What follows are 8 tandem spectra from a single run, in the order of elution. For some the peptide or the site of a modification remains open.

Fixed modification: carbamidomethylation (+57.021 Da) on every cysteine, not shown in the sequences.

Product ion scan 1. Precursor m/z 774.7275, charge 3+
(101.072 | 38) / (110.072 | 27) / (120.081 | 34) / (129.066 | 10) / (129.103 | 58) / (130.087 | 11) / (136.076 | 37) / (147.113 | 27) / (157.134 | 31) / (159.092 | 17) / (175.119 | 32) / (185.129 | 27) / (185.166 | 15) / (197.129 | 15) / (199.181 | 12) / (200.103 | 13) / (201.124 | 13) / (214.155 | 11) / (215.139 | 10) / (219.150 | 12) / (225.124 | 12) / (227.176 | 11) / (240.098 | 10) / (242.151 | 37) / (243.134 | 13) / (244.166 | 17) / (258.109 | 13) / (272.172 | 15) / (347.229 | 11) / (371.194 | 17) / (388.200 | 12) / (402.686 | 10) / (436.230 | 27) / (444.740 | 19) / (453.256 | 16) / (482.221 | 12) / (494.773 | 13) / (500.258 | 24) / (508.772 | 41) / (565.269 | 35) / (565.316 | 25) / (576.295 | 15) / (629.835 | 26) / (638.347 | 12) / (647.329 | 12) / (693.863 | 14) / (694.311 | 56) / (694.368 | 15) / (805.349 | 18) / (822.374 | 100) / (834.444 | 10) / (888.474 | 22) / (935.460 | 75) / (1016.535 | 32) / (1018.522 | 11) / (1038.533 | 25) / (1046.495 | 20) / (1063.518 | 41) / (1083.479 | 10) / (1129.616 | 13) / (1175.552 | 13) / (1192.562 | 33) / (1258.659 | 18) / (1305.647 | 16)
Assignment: KYFHAQLQLEQLQEENFR selected as M+1
Probability correct: 90%
PTMs: none; Monoisotopic mass: 2320.1600 Da; Precursor neutral mass: 2321.161 Da (M+1 peak)
Fragment matches: 175.119 -> y1; 436.230 -> y3; 565.269 -> y4; 694.311 -> y5; 822.374 -> y6; 935.460 -> y7; 1063.518 -> y8; 1192.562 -> y9; 1305.647 -> y10; 576.295 -> b4; 647.329 -> b5; 388.200 -> b6++; 888.474 -> b7; 444.740 -> b7++; 1016.535 -> b8; 508.772 -> b8++; 1129.616 -> b9; 565.316 -> b9++; 1258.659 -> b10; 629.835 -> b10++; 693.863 -> b11++; 805.349 -> y6-NH3; 402.686 -> y6-H2O++; 1046.495 -> y8-NH3; 500.258 -> b8-NH3++; 200.103 -> int. AQ; 214.155 -> int. QL-CO; 215.139 -> int. LE-CO; 225.124 -> int. LE-H2O; 240.098 -> int. EQ-H2O; 242.151 -> int. QL; 243.134 -> int. LE; 258.109 -> int. EQ; 371.194 -> int. QLE; 101.072 -> Imm-Q; 110.072 -> Imm-H; 120.081 -> Imm-F; 136.076 -> Imm-Y; 694.368 -> b11++ 13C

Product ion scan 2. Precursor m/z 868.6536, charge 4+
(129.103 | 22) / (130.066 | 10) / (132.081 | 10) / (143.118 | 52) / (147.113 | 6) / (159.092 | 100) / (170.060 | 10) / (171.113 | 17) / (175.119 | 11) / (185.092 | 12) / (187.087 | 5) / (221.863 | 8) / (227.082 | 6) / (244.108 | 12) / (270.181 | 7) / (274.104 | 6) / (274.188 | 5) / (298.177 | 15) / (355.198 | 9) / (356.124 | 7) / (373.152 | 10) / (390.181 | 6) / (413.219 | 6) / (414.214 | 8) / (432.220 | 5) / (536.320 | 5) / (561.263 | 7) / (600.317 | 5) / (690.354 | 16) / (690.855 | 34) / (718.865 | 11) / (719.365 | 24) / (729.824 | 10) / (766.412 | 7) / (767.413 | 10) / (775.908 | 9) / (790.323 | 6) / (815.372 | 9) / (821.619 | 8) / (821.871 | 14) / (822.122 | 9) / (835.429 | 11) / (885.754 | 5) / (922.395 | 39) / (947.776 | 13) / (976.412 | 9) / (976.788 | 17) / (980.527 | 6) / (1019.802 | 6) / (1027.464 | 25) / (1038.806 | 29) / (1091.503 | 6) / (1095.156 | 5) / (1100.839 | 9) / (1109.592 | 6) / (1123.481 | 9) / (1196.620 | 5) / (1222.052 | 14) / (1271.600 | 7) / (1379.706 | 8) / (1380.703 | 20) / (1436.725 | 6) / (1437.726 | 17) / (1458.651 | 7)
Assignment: AVWGESGELVCTKPIPCQPTHFWNDENGNK selected as M+1
Probability correct: 90%
PTMs: only the fixed ones; Monoisotopic mass: 3469.5820 Da; Precursor neutral mass: 3470.585 Da (M+1 peak)
Fragment matches: 147.113 -> y1; 432.220 -> y4; 561.263 -> y5; 976.412 -> y8; 1123.481 -> y9; 1458.651 -> y12; 729.824 -> y12++; 922.395 -> y15++; 1027.464 -> y17++; 1091.503 -> y18++; 1222.052 -> y20++; 885.754 -> y22+++; 947.776 -> y24+++; 976.788 -> y25+++; 1019.802 -> y26+++; 1038.806 -> y27+++; 1100.839 -> y28+++; 171.113 -> b2; 414.214 -> b4; 129.103 -> y1-H2O; 143.118 -> a2; 244.108 -> int. WG; 274.104 -> int. GES; 373.152 -> int. WGE; 390.181 -> int. CTK; 159.092 -> Imm-W

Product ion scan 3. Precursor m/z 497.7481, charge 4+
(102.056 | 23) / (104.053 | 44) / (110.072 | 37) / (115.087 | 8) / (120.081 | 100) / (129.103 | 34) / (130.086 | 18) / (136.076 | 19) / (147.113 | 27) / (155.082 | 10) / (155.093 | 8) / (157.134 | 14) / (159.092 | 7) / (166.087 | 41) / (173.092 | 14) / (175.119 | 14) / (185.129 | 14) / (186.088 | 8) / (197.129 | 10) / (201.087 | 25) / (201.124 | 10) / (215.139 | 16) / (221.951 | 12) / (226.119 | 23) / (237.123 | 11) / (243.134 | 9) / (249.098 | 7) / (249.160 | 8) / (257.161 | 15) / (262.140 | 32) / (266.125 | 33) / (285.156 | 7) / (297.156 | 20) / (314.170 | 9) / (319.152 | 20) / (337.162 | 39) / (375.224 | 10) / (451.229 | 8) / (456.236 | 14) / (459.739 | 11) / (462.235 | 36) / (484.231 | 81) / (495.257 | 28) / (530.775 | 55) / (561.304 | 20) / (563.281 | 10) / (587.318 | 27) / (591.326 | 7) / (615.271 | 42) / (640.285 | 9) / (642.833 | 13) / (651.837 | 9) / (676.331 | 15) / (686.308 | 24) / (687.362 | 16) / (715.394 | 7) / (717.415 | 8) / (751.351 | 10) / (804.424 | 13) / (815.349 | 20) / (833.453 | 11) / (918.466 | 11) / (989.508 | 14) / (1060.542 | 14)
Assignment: HQAFMAELAANKDWLDK
Probability correct: 99%
PTMs: none; Monoisotopic mass: 1986.9622 Da; Precursor neutral mass: 1986.963 Da
Fragment matches: 147.113 -> y1; 262.140 -> y2; 375.224 -> y3; 561.304 -> y4; 676.331 -> y5; 804.424 -> y6; 918.466 -> y7; 459.739 -> y7++; 989.508 -> y8; 495.257 -> y8++; 1060.542 -> y9; 530.775 -> y9++; 587.318 -> y10++; 651.837 -> y11++; 687.362 -> y12++; 266.125 -> b2; 337.162 -> b3; 484.231 -> b4; 615.271 -> b5; 686.308 -> b6; 815.349 -> b7; 129.103 -> y1-H2O; 130.086 -> y1-NH3; 451.229 -> y7-NH3++; 642.833 -> y11-H2O++; 249.098 -> b2-NH3; 319.152 -> b3-H2O; 456.236 -> a4; 157.134 -> int. LA-CO; 173.092 -> int. AE-CO; 185.129 -> int. LA; 186.088 -> int. AN; 201.087 -> int. AE; 215.139 -> int. EL-CO; 243.134 -> int. EL; 314.170 -> int. AEL; 102.056 -> Imm-E; 104.053 -> Imm-M; 110.072 -> Imm-H; 120.081 -> Imm-F; 159.092 -> Imm-W

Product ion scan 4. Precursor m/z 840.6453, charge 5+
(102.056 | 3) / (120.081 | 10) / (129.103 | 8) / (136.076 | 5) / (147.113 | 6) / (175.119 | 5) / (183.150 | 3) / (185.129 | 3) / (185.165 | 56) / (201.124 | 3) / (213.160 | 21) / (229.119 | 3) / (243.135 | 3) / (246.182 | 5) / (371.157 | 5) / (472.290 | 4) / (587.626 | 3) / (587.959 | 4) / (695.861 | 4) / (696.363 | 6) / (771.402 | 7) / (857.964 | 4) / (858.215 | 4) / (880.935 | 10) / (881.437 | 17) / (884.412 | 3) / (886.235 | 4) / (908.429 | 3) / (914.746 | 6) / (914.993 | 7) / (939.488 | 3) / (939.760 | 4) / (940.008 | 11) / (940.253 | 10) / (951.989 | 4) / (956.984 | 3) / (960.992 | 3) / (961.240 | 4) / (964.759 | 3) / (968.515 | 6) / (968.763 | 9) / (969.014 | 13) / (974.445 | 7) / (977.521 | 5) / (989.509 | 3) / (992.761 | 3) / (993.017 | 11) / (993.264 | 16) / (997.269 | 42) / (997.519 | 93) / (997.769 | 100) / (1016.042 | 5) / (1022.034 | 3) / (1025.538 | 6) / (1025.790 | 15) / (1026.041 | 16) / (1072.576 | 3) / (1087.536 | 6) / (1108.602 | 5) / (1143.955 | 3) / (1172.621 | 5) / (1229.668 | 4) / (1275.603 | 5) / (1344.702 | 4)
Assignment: VIDDTNITRLQLETEIEALKEELLFMKKNHEEEVK selected as M+1
Probability correct: 80%
Precursor neutral mass: 4198.190 Da (M+1 peak)
Fragment matches: 147.113 -> y1; 246.182 -> y2; 884.412 -> y7; 951.989 -> y15++; 1016.042 -> y16++; 1072.576 -> y17++; 1172.621 -> y19++; 939.488 -> y23+++; 213.160 -> b2; 129.103 -> y1-H2O; 185.165 -> a2; 102.056 -> Imm-E; 120.081 -> Imm-F

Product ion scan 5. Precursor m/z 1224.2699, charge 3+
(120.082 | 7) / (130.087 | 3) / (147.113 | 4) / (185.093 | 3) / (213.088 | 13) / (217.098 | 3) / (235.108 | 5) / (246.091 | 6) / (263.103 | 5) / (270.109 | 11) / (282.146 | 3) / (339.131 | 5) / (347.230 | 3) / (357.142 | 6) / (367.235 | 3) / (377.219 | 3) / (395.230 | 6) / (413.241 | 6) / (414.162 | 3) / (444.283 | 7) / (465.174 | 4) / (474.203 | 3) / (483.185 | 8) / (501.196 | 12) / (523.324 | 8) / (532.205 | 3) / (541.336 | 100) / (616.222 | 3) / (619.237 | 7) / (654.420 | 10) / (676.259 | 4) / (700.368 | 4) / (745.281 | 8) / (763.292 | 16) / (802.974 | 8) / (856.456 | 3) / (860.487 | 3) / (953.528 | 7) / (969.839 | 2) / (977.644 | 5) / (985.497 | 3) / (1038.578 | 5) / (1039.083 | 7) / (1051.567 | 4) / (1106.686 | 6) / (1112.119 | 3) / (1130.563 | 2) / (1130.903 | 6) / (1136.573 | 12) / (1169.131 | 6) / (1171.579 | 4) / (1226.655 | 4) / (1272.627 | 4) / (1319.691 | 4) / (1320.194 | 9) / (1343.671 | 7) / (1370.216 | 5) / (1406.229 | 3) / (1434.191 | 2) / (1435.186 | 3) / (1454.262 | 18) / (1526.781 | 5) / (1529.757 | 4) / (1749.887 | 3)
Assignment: FDPDGSGSPATWDNFGIWDNRIDEPILLPPSIK selected as M+1
Probability correct: 90%
PTMs: none; Monoisotopic mass: 3668.7787 Da; Precursor neutral mass: 3669.788 Da (M+1 peak)
Fragment matches: 147.113 -> y1; 347.230 -> y3; 444.283 -> y4; 541.336 -> y5; 654.420 -> y6; 977.644 -> y9; 1106.686 -> y10; 802.974 -> y14++; 860.487 -> y15++; 953.528 -> y16++; 1038.578 -> y18++; 1112.119 -> y19++; 1169.131 -> y20++; 1226.655 -> y21++; 1319.691 -> y22++; 1370.216 -> y23++; 1454.262 -> y25++; 1136.573 -> y31+++; 263.103 -> b2; 532.205 -> b5; 619.237 -> b6; 676.259 -> b7; 763.292 -> b8; 130.087 -> y1-NH3; 523.324 -> y5-H2O; 745.281 -> b8-H2O; 235.108 -> a2; 185.093 -> int. SP; 213.088 -> int. DP; 270.109 -> int. PDG; 282.146 -> int. PPS; 357.142 -> int. PDGS; 395.230 -> int. LPPS; 414.162 -> int. PDGSG; 474.203 -> int. ATWD; 501.196 -> int. PDGSGS; 120.082 -> Imm-F; 1039.083 -> y18++ 13C; 1320.194 -> y22++ 13C

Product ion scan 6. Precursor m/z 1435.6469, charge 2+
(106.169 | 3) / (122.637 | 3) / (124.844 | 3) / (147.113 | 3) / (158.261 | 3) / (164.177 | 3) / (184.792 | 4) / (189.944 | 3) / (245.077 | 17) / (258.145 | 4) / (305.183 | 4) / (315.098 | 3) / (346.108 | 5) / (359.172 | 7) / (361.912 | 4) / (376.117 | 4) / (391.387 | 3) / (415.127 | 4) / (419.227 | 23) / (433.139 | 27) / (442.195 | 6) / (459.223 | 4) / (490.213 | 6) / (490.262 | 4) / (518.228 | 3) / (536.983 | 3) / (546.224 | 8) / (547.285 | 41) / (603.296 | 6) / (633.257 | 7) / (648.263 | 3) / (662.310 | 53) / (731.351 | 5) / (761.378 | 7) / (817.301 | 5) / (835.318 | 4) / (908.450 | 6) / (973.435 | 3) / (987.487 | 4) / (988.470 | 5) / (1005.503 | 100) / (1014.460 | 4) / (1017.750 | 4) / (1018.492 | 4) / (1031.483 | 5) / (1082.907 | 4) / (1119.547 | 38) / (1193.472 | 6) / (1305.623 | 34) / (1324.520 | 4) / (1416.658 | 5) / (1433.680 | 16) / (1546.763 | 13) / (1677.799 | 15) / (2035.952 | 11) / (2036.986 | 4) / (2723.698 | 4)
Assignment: DEMGLSSDPNFMLQWNPFVDGANTGK
Probability correct: 99%
PTMs: none; Monoisotopic mass: 2869.2687 Da; Precursor neutral mass: 2869.279 Da
Fragment matches: 147.113 -> y1; 305.183 -> y3; 419.227 -> y4; 490.262 -> y5; 547.285 -> y6; 662.310 -> y7; 761.378 -> y8; 908.450 -> y9; 1005.503 -> y10; 1119.547 -> y11; 1305.623 -> y12; 1433.680 -> y13; 1546.763 -> y14; 1677.799 -> y15; 2035.952 -> y18; 1018.492 -> y18++; 245.077 -> b2; 376.117 -> b3; 433.139 -> b4; 546.224 -> b5; 633.257 -> b6; 835.318 -> b8; 1193.472 -> b11; 1324.520 -> b12; 987.487 -> y10-H2O; 988.470 -> y10-NH3; 1416.658 -> y13-NH3; 415.127 -> b4-H2O; 817.301 -> b8-H2O; 518.228 -> a5; 258.145 -> int. GLS; 359.172 -> int. PNF; 459.223 -> int. PFVD; 490.213 -> int. PNFM; 603.296 -> int. PNFML; 731.351 -> int. PNFMLQ

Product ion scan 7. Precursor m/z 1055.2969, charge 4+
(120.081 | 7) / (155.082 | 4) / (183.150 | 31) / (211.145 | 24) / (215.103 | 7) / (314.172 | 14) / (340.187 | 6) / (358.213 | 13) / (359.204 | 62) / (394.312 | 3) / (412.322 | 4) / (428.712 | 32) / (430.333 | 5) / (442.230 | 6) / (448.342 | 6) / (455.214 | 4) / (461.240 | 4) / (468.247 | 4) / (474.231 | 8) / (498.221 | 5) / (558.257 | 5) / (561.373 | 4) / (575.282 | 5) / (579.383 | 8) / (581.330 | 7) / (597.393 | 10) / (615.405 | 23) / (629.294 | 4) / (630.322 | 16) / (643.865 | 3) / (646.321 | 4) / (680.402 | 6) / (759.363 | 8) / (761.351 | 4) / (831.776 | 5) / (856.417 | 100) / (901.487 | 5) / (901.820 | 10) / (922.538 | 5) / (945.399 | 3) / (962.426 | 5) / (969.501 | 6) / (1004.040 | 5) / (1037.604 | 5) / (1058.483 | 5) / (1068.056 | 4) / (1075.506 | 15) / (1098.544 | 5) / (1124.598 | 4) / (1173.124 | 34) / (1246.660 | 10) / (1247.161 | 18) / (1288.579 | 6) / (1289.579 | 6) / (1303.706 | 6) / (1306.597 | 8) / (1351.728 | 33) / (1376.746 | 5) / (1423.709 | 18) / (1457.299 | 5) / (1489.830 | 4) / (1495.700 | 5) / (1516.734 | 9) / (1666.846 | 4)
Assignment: VDVFNAN[+0.9840]SNLSSGPLPIFPLEQLVNKPVEELPEGVDPSR
Probability correct: 90%
Not ruled out: VDVFNANSN[+0.9840]LSSGPLPIFPLEQLVNKPVEELPEGVDPSR (10%)
PTMs: deamidation on N7; Monoisotopic mass: 4217.1532 Da; Precursor neutral mass: 4217.158 Da
Fragment matches, taking the likeliest candidate: 359.204 -> y3; 474.231 -> y4; 630.322 -> y6; 759.363 -> y7; 856.417 -> y8; 428.712 -> y8++; 969.501 -> y9; 1098.544 -> y10; 1423.709 -> y13; 1068.056 -> y19++; 1124.598 -> y20++; 1173.124 -> y21++; 1246.660 -> y22++; 1351.728 -> y24++; 901.487 -> y24+++; 215.103 -> b2; 314.172 -> b3; 461.240 -> b4; 575.282 -> b5; 646.321 -> b6; 761.351 -> b7; 962.426 -> b9; 1075.506 -> b10; 1306.597 -> b13; 1516.734 -> b15; 558.257 -> b5-NH3; 629.294 -> b6-NH3; 945.399 -> b9-NH3; 1058.483 -> b10-NH3; 1288.579 -> b13-H2O; 155.082 -> int. GP; 183.150 -> int. PL-CO; 211.145 -> int. PL; 340.187 -> int. PLE; 358.213 -> int. PIF; 455.214 -> int. PVEE; 468.247 -> int. PLEQ; 498.221 -> int. PEGVD; 581.330 -> int. PLEQL; 680.402 -> int. PLEQLV; 120.081 -> Imm-F; 901.820 -> y24+++ 13C; 1247.161 -> y22++ 13C; 1289.579 -> b13-H2O 13C

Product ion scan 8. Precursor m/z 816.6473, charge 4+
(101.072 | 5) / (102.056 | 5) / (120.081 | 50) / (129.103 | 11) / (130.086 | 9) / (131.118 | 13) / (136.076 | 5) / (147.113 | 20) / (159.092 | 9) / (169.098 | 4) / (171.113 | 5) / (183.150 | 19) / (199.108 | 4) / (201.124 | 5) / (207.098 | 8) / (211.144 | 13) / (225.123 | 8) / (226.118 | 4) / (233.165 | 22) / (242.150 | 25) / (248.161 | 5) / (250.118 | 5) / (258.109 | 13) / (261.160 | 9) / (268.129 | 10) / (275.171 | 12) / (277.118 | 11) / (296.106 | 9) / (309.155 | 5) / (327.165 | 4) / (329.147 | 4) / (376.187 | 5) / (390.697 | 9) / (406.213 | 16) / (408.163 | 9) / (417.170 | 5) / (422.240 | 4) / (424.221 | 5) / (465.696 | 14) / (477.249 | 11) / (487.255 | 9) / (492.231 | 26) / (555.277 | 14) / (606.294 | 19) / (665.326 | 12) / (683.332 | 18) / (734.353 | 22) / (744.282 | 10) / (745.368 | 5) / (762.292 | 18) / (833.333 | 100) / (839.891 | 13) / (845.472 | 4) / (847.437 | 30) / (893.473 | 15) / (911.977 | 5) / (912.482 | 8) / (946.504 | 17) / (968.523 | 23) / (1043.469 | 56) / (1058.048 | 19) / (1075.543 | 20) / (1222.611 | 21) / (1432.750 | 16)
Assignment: [+42.0106]-M[+15.9949]YPTDDSAPLPAGTLDQPLFEVIQEAMQK
Probability correct: 90%
PTMs: acetylation on the N-terminus and oxidation on M1; Monoisotopic mass: 3262.5414 Da; Precursor neutral mass: 3262.560 Da
Fragment matches: 147.113 -> y1; 275.171 -> y2; 406.213 -> y3; 477.249 -> y4; 606.294 -> y5; 734.353 -> y6; 847.437 -> y7; 424.221 -> y7++; 946.504 -> y8; 1075.543 -> y9; 1222.611 -> y10; 1432.750 -> y12; 1058.048 -> y19++; 129.103 -> y1-H2O; 130.086 -> y1-NH3; 226.118 -> int. PAG; 327.165 -> int. PAGT; 329.147 -> int. QEA; 376.187 -> int. FEV; 487.255 -> int. PLFE; 555.277 -> int. PAGTLD; 101.072 -> Imm-Q; 102.056 -> Imm-E; 120.081 -> Imm-F; 136.076 -> Imm-Y

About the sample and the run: The analysed material came from Homo sapiens. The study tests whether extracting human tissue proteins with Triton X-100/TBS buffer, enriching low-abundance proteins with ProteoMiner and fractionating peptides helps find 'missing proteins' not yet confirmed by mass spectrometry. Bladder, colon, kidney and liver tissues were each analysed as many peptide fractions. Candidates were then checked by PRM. The proteins were cleaved with trypsin. Fragmentation was done with HCD.